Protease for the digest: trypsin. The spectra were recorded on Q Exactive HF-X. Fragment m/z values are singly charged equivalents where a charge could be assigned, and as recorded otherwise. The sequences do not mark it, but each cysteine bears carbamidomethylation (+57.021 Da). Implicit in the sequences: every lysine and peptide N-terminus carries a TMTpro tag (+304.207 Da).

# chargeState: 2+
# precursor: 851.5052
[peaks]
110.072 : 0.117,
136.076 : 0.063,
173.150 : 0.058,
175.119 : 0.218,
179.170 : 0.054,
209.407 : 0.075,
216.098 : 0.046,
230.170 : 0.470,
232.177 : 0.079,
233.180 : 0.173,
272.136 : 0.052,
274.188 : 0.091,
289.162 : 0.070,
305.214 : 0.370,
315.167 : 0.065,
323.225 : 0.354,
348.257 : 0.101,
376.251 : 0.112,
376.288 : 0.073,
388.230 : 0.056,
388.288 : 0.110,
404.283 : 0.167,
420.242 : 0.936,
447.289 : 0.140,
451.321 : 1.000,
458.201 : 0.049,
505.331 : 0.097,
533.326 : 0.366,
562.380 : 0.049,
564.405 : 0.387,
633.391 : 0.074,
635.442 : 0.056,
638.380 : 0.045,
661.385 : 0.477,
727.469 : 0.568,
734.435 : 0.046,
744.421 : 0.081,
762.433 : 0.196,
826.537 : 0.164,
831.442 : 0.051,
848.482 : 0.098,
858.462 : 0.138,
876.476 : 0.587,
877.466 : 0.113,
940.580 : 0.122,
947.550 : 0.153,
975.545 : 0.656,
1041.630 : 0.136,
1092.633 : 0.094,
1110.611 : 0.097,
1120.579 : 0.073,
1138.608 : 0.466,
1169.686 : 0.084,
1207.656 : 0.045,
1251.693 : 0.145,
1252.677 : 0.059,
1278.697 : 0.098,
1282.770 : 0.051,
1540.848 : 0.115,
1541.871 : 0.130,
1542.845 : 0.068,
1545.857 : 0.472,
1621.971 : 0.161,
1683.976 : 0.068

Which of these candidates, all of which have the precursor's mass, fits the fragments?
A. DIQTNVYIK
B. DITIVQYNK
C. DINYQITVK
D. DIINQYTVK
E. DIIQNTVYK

A
Matching b and y ions: 16 for A, 6 for B, 6 for C, 6 for D and 6 for E.

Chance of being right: 99%
Ion assignments: 136.076 = Y immonium | 216.098 = int(TN) | 305.214 = intact tag | 315.167 = int(TNV) | 420.242 = b1 | 451.321 = y1 | 505.331 = a2 | 533.326 = b2 | 564.405 = y2 | 633.391 = a3 | 661.385 = b3 | 727.469 = y3 | 734.435 = a4 | 744.421 = b4-H2O | 762.433 = b4 | 826.537 = y4 | 848.482 = a5 | 858.462 = b5-H2O | 876.476 = b5 | 940.580 = y5 | 947.550 = a6 | 975.545 = b6 | 1041.630 = y6 | 1110.611 = a7 | 1138.608 = b7 | 1169.686 = y7 | 1251.693 = b8 | 1282.770 = y8